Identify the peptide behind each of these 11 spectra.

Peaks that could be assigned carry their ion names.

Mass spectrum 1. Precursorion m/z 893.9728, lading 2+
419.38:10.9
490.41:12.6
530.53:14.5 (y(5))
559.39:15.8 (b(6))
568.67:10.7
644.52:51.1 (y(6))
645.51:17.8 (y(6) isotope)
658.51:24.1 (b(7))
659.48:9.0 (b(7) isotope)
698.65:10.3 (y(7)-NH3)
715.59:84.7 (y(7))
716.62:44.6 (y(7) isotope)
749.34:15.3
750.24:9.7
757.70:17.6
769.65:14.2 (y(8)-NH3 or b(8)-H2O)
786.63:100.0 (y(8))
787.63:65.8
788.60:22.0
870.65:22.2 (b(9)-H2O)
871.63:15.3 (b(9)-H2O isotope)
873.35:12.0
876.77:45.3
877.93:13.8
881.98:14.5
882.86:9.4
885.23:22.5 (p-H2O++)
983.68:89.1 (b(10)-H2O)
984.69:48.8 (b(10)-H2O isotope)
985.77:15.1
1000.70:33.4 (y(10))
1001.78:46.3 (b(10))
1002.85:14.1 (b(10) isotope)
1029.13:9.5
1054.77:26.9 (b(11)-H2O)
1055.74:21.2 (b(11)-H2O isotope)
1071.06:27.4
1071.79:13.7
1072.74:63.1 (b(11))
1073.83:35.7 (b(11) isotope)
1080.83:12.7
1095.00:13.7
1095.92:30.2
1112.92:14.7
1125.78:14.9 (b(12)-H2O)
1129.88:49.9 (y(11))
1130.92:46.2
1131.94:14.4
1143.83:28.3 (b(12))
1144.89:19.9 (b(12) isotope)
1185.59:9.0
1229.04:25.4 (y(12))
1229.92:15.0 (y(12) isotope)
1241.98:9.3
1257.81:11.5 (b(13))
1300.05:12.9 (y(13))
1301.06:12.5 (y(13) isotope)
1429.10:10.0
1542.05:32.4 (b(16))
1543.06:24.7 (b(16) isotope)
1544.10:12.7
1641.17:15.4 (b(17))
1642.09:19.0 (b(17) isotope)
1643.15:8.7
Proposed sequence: DGIMAAVETIAANGNIVK (99%)
Calculated mass: 1785.9295 Da
Share of listed intensity explained: 69%
Cleavages seen: 10 of 17
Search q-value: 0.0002
Precursor neutral mass: 1785.931 Da

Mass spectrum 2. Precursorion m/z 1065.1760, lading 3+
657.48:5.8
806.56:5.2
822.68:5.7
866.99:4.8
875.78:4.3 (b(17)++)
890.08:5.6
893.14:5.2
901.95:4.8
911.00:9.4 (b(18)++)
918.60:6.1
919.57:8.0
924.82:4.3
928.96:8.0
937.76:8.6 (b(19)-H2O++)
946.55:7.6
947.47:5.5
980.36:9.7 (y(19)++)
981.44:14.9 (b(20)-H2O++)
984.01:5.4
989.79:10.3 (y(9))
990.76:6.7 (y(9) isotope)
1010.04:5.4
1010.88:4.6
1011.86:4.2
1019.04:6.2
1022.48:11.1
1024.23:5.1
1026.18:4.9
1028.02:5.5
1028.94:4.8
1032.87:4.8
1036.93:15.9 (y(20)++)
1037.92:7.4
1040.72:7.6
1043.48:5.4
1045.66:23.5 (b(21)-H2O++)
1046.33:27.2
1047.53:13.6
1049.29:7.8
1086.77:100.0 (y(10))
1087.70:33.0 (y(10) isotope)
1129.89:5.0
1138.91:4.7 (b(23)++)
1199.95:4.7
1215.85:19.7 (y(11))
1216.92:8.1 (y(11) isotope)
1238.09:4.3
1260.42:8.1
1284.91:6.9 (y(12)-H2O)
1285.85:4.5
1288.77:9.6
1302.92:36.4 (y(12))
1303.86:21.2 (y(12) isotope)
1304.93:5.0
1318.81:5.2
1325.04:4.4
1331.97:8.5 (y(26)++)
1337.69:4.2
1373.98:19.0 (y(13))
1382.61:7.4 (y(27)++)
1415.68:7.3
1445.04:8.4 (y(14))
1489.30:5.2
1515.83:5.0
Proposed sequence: LDTTTSTTDDAIGKEEAAASEPALEETVEAK (99%)
Calculated mass: 3192.5045 Da
Share of listed intensity explained: 57%
Cleavages seen: 11 of 30
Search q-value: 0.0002
Taxon: Selaginella moellendorffii
Precursor neutral mass: 3192.506 Da

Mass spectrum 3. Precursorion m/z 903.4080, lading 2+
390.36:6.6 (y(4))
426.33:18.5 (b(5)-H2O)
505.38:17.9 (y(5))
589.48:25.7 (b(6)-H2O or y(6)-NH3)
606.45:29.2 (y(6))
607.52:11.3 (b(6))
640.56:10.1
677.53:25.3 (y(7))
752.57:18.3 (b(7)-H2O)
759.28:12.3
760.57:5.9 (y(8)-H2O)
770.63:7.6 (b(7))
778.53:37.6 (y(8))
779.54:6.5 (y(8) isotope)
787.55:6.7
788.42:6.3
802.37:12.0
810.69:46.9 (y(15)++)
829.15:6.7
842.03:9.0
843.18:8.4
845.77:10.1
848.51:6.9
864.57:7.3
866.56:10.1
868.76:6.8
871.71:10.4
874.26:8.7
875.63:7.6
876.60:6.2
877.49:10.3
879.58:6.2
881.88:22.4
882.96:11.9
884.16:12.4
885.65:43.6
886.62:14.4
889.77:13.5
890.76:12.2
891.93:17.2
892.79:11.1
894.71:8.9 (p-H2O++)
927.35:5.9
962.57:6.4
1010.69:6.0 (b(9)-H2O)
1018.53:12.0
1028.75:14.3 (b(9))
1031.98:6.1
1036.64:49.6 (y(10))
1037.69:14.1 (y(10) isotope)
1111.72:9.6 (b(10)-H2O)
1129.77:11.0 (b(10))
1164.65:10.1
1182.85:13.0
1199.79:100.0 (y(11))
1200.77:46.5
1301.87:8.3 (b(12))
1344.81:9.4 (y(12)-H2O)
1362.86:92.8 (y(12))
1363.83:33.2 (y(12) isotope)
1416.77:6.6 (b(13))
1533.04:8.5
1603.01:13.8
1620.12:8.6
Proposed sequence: SVSGLYYEETATDADGK (99%)
Calculated mass: 1804.8003 Da
Share of listed intensity explained: 58%
Cleavages seen: 9 of 16
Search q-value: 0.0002
Precursor neutral mass: 1804.801 Da

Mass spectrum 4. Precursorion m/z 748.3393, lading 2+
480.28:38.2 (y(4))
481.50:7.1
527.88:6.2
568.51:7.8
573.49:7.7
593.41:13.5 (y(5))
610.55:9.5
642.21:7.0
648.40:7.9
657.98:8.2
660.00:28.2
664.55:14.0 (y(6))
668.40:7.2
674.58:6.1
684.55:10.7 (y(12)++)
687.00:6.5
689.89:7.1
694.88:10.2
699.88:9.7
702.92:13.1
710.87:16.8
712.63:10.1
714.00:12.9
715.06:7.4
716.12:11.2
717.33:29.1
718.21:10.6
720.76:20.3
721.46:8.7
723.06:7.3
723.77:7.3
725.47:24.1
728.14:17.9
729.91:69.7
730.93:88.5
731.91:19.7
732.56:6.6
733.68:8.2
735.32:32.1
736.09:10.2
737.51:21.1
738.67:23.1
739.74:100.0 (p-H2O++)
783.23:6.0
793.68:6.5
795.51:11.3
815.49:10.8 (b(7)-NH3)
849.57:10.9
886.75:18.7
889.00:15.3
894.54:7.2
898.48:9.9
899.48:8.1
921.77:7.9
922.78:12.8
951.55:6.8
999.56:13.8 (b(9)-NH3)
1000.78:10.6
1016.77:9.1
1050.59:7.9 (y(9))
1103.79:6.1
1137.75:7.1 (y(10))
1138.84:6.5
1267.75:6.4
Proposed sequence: QTESEQEALSAM[Oxidation]R (99%)
Calculated mass: 1494.6620 Da
Share of listed intensity explained: 22%
Cleavages seen: 6 of 12
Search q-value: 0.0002
Precursor neutral mass: 1494.664 Da

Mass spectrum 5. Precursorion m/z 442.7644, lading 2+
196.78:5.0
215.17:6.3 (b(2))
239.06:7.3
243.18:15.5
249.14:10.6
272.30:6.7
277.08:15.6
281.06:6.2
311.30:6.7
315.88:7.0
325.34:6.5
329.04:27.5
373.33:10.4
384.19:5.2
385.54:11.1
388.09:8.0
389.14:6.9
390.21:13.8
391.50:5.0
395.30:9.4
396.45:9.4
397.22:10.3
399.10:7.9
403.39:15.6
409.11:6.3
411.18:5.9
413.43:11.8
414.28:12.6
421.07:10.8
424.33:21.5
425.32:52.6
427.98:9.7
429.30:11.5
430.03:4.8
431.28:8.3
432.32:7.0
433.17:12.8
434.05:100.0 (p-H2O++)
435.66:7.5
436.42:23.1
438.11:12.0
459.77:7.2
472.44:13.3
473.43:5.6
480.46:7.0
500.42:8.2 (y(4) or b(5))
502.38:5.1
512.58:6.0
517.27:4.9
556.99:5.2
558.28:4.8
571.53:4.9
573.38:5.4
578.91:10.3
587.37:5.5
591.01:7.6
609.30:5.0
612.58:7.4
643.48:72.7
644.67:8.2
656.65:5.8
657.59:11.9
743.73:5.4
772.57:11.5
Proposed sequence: ITGIDLPR (90%)
Calculated mass: 883.5127 Da
Share of listed intensity explained: 15%
Cleavages seen: 1 of 7
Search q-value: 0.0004
Precursor neutral mass: 883.514 Da

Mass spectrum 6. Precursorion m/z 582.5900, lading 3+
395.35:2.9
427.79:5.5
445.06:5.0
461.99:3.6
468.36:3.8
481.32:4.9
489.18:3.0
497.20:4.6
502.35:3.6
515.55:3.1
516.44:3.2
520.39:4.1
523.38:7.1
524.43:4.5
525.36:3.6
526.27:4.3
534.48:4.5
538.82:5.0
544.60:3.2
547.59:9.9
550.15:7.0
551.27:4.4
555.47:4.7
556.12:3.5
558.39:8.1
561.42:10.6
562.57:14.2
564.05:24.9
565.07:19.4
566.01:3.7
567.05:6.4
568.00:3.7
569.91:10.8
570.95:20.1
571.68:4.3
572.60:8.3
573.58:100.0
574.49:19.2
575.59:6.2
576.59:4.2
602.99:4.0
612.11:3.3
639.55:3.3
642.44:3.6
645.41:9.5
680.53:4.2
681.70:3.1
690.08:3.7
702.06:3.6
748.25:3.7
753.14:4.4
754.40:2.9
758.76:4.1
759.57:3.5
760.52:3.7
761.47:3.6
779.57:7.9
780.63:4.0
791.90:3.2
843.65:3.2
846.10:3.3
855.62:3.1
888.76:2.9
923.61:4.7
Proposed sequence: DHDM[Oxidation]ETFSQDIVHR (90%)
Calculated mass: 1744.7475 Da
Share of listed intensity explained: 0%
Cleavages seen: 0 of 13
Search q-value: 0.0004
Taxon: Selaginella moellendorffii
Precursor neutral mass: 1744.748 Da

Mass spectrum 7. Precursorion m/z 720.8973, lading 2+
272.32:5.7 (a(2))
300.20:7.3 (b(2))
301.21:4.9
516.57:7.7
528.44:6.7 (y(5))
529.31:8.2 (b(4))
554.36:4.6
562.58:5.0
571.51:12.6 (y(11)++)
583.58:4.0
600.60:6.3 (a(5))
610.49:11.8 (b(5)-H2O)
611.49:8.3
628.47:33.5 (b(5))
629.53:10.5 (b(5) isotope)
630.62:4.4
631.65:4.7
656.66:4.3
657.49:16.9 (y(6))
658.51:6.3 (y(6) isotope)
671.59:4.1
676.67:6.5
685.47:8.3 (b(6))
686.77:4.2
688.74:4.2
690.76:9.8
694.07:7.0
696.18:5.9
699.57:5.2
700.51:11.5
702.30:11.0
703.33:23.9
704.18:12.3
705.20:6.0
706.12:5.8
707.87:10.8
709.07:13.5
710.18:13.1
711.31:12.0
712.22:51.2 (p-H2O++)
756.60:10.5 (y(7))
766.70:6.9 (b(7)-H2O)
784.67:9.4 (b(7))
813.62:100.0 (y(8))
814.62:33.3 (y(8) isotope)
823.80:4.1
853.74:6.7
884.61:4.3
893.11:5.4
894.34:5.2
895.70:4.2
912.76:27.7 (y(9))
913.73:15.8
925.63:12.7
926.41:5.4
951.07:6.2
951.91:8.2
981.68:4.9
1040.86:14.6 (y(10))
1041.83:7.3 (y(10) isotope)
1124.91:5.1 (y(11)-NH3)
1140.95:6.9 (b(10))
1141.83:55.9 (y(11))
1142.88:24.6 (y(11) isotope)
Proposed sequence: WITQVGVENIGPK (99%)
Calculated mass: 1439.7773 Da
Share of listed intensity explained: 62%
Cleavages seen: 8 of 12
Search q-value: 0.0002
Precursor neutral mass: 1439.780 Da

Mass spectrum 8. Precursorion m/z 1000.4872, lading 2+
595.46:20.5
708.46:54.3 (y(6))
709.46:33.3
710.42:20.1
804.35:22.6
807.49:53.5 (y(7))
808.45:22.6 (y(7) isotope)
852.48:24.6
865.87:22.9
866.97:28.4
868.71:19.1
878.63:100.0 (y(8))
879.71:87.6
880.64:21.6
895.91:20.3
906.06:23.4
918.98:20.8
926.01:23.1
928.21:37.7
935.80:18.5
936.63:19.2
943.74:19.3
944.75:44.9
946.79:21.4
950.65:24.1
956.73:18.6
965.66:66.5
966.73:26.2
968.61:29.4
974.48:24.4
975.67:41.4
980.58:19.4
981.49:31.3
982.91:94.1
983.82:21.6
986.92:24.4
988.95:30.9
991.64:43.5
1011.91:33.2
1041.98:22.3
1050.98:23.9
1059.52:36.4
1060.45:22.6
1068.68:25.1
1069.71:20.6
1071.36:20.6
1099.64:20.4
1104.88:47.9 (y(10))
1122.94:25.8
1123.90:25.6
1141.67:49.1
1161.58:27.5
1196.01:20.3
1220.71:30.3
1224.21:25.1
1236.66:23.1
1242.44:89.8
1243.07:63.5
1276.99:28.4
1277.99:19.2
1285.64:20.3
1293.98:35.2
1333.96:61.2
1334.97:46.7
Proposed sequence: EIFGNYGDIIAVDLAM[Oxidation]DK (90%)
Calculated mass: 1998.9608 Da
Share of listed intensity explained: 13%
Cleavages seen: 4 of 17
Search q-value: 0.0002
Precursor neutral mass: 1998.960 Da

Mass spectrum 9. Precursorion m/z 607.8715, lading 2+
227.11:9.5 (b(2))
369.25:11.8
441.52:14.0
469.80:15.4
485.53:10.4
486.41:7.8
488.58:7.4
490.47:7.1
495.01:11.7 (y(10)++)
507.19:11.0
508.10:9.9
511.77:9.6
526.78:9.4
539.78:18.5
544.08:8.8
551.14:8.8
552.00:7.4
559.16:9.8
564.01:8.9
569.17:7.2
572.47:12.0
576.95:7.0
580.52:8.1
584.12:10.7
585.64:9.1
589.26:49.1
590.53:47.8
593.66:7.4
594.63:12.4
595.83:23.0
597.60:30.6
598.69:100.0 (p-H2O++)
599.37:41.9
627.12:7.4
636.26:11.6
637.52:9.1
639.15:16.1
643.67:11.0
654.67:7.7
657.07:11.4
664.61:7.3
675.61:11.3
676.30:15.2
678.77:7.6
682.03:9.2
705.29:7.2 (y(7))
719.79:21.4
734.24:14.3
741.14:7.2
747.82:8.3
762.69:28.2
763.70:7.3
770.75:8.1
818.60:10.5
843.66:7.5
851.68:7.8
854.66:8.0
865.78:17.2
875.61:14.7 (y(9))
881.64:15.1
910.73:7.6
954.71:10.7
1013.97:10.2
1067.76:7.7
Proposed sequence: LLLLGTSEAGIK (90%)
Calculated mass: 1213.7282 Da
Share of listed intensity explained: 16%
Cleavages seen: 3 of 11
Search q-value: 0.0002
Taxon: Selaginella moellendorffii
Precursor neutral mass: 1213.728 Da

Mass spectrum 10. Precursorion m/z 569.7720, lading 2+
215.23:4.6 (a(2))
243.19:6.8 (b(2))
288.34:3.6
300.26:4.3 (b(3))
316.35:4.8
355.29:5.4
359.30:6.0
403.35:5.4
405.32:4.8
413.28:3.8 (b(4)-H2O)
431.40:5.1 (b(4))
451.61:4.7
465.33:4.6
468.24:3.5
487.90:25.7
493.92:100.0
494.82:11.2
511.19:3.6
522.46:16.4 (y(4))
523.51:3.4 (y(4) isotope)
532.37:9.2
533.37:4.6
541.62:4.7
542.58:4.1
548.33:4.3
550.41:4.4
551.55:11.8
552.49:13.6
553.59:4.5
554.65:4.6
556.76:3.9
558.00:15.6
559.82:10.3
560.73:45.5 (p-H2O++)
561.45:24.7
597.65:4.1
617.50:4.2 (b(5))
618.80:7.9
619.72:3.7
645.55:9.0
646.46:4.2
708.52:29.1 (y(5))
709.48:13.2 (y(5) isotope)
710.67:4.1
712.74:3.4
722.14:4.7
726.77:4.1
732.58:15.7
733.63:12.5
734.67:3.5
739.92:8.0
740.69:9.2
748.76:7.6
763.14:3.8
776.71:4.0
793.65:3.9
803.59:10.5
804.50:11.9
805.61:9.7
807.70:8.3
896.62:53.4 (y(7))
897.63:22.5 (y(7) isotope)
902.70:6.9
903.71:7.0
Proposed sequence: LEGMWFEAR (95%)
Calculated mass: 1137.5277 Da
Share of listed intensity explained: 31%
Cleavages seen: 4 of 8
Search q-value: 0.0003
Precursor neutral mass: 1137.529 Da

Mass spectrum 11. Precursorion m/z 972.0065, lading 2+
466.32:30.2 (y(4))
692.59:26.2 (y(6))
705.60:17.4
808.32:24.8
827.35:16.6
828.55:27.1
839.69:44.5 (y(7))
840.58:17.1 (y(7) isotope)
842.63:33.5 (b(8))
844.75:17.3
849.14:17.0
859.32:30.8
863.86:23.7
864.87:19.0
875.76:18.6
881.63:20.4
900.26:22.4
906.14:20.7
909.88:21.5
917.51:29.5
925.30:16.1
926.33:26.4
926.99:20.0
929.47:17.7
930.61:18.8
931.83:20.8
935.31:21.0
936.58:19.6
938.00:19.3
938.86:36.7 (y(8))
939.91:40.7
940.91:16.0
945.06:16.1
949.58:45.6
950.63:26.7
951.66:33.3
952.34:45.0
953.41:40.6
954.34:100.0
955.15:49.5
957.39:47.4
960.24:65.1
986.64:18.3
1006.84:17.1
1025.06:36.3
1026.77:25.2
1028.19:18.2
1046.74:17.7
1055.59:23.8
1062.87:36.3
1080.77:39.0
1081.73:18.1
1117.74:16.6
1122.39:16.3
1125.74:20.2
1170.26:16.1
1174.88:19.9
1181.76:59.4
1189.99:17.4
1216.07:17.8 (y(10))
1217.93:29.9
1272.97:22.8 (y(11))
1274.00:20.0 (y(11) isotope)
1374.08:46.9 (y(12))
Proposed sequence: NIDNLTGNYVFLLGAYR (90%)
Calculated mass: 1941.9949 Da
Share of listed intensity explained: 17%
Cleavages seen: 8 of 16
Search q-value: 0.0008
Precursor neutral mass: 1941.998 Da

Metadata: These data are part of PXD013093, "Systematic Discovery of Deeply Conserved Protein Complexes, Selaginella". The sample comes from Selaginella moellendorffii. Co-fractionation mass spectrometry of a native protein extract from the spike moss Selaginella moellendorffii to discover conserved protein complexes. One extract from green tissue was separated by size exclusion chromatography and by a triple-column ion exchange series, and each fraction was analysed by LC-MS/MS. Digestion enzyme: trypsin. Mass spectrometer: Orbitrap Fusion Lumos. Fragment masses are of low resolution, good to about 0.5 m/z.